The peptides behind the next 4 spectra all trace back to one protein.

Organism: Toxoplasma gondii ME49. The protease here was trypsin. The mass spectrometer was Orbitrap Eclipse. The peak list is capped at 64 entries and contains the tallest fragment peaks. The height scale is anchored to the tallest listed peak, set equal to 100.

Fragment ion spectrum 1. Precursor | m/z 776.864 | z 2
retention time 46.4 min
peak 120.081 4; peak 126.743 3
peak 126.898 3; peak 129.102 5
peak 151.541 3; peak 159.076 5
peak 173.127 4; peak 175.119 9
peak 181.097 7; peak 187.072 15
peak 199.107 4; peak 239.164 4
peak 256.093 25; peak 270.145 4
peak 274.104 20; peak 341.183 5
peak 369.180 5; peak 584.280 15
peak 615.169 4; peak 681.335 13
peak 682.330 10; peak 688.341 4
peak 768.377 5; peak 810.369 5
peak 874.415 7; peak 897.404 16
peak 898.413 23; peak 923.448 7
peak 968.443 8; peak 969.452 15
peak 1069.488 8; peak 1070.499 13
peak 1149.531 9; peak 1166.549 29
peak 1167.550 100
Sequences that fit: {"GESLPTASEGAGSFSR": "99%"}
Peak assignments:
120.081 immonium F
159.076 a2
175.119 y1
181.097 int. PT-H2O
187.072 b2
199.107 int. PT
256.093 b3-H2O
270.145 int. PTA
274.104 b3
369.180 b4-H2O
681.335 y7
810.369 y8
897.404 y9
968.443 y10
1069.488 y11
1149.531 y12-NH3
1166.549 y12

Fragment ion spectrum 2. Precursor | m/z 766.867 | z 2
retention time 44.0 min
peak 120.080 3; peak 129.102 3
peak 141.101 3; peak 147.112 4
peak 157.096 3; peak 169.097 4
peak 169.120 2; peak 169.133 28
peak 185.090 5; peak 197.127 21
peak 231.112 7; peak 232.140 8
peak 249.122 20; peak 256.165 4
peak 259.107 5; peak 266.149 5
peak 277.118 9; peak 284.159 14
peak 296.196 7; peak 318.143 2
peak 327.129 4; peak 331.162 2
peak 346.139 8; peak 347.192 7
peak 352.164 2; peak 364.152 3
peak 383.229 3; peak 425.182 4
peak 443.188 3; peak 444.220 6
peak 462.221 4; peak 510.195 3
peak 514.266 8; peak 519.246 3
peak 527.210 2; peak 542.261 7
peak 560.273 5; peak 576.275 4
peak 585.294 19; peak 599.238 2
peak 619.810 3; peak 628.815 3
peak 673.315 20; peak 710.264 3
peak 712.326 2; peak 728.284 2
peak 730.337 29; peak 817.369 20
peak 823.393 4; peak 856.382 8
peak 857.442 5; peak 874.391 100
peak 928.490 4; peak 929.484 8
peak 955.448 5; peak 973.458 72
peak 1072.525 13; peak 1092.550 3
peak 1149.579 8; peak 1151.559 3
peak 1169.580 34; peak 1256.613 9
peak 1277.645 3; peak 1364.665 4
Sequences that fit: {"EFSPVVGSGPGGDAEK": "99%"}
Peak assignments:
120.080 immonium F
129.102 y1-H2O
147.112 y1
157.096 int. VG
169.133 int. PV-CO
185.090 int. SP
197.127 int. PV
249.122 a2
256.165 int. VVG
259.107 b2-H2O
266.149 int. SPV-H2O
277.118 b2
284.159 int. SPV
296.196 int. PVV
327.129 int. PGGD
346.139 b3-H2O
347.192 y3
364.152 b3
383.229 int. SPVV
443.188 b4-H2O
462.221 y4
519.246 y5
527.210 int. PGGDAE
542.261 b5-H2O
560.273 b5
585.294 y13 2+
619.810 y14-H2O 2+
628.815 y14 2+
673.315 y7
712.326 y8-H2O
730.337 y8
817.369 y9
856.382 y10-H2O
874.391 y10
955.448 y11-H2O
973.458 y11
1072.525 y12
1151.559 y13-H2O
1169.580 y13
1256.613 y14

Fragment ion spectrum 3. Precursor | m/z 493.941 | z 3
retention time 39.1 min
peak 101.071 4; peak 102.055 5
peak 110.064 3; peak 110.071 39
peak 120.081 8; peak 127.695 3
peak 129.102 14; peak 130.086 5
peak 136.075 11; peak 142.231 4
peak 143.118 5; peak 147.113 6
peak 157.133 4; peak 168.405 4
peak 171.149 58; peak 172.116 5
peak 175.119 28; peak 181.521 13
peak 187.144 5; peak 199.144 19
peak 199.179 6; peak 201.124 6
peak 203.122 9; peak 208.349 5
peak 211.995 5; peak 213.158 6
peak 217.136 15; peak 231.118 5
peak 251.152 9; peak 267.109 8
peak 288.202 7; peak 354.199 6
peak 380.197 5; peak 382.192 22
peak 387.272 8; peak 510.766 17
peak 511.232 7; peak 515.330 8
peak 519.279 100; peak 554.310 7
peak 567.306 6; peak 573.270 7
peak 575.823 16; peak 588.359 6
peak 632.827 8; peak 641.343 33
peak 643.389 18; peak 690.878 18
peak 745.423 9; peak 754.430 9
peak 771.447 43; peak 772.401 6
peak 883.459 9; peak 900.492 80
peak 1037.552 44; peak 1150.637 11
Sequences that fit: {"VVMLHEQQQVLR": "99%"}
Peak assignments:
101.071 immonium Q
102.055 immonium E
110.071 immonium H
171.149 a2
175.119 y1
199.144 b2
203.122 int. VM-CO
213.158 int. VL
231.118 int. VM
251.152 int. LH
267.109 int. HE
288.202 y2
382.192 int. MLH
387.272 y3
510.766 y8-NH3 2+
511.232 int. MLHE
515.330 y4
519.279 y8 2+
567.306 y9-NH3 2+
575.823 y9 2+
632.827 y10-NH3 2+
641.343 y10 2+
643.389 y5
690.878 y11 2+
754.430 y6-NH3
771.447 y6
883.459 y7-NH3
900.492 y7
1037.552 y8
1150.637 y9

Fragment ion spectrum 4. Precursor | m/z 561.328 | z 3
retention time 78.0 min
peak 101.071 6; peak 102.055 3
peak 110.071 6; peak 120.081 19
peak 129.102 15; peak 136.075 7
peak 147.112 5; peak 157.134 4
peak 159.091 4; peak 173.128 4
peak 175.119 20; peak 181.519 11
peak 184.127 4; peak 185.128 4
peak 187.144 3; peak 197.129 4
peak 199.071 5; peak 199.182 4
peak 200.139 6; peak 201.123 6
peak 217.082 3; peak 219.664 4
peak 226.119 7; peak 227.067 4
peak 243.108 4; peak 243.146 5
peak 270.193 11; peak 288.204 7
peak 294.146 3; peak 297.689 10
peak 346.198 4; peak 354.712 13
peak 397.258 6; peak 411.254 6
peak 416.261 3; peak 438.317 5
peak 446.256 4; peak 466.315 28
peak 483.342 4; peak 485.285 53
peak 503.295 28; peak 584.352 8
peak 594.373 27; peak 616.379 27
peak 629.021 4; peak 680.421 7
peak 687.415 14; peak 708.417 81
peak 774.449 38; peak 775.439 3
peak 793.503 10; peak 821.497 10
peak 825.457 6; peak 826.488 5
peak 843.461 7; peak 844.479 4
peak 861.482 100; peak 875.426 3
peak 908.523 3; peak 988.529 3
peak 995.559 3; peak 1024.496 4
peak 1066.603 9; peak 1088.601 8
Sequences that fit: {"RLPVQNISSALSQLR": "99%"}
Peak assignments:
101.071 immonium Q
157.134 int. AL-CO
173.128 int. IS-CO
175.119 y1
184.127 b3 2+
185.128 int. AL
197.129 int. PV
201.123 int. IS
243.108 int. QN
243.146 y4-H2O 2+
270.193 b2
288.204 y2
297.689 b5 2+
346.198 b6-NH3 2+
354.712 b6 2+
411.254 b7 2+
416.261 y3
438.317 a4
446.256 b8-NH3 2+
466.315 b4
485.285 y4-H2O
503.295 y4
594.373 b5
616.379 y5
680.421 a6
687.415 y6
708.417 b6
774.449 y7
793.503 a7
821.497 b7
861.482 y8
995.559 b9
1066.603 b10
1088.601 y10

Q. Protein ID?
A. Uncharacterized protein (TGME49_217480, A0A125YJJ2).